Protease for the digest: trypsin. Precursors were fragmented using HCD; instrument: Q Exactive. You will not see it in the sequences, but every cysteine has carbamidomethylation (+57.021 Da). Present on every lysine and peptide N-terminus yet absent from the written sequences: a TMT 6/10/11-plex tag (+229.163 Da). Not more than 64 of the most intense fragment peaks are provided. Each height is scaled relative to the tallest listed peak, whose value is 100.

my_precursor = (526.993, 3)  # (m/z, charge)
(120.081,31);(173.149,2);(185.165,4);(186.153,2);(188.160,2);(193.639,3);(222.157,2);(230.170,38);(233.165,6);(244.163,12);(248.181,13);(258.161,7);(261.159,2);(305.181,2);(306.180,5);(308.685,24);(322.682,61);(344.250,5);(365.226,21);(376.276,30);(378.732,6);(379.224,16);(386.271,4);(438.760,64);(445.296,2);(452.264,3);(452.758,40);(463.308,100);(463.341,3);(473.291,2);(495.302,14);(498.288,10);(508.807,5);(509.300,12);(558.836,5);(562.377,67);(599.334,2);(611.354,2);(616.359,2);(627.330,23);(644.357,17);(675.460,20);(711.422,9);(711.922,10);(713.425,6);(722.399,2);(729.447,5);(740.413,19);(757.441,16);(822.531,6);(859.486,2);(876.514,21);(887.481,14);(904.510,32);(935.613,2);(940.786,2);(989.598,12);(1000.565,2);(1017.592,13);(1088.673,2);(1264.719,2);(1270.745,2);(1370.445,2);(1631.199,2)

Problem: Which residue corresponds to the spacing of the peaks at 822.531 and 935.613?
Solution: The residue matching the gap of 113.082 is leucine or isoleucine (L/I), residue mass 113.084.

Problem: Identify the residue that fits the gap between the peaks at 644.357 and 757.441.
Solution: For a gap of 113.084, the match is leucine or isoleucine (L/I), with residue mass 113.084.

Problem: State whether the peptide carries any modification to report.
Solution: Nope.

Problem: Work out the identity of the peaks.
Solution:
| m/z | ion |
|---|---|
| 376.276 | y1 |
| 463.308 | y2 |
| 562.377 | y3 |
| 675.460 | y4 |
| 822.531 | y5 |
| 935.613 | y6 |
| 386.271 | b1 |
| 193.639 | b1^2 |
| 258.161 | b2^2 |
| 644.357 | b3 |
| 322.682 | b3^2 |
| 757.441 | b4 |
| 379.224 | b4^2 |
| 904.510 | b5 |
| 452.758 | b5^2 |
| 1017.592 | b6 |
| 509.300 | b6^2 |
| 558.836 | b7^2 |
| 445.296 | y2-18 |
| 498.288 | b2-17 |
| 627.330 | b3-17 |
| 740.413 | b4-17 |
| 887.481 | b5-17 |
| 1000.565 | b6-17 |
| 616.359 | a3 |
| 729.447 | a4 |
| 876.514 | a5 |
| 989.598 | a6 |
| 233.165 | int(LF-28) |
| 261.159 | int(LF) |
| 120.081 | immonium F |
| 230.170 | whole tag |

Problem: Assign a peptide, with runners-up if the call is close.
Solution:
- REELFIVSK	99%

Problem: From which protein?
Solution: Aldo-keto reductase family 1 member B1 (AKR1B1, P15121), residues 70 to 78.

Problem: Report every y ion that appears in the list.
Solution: y1, y2, y3, y4, y5 and y6.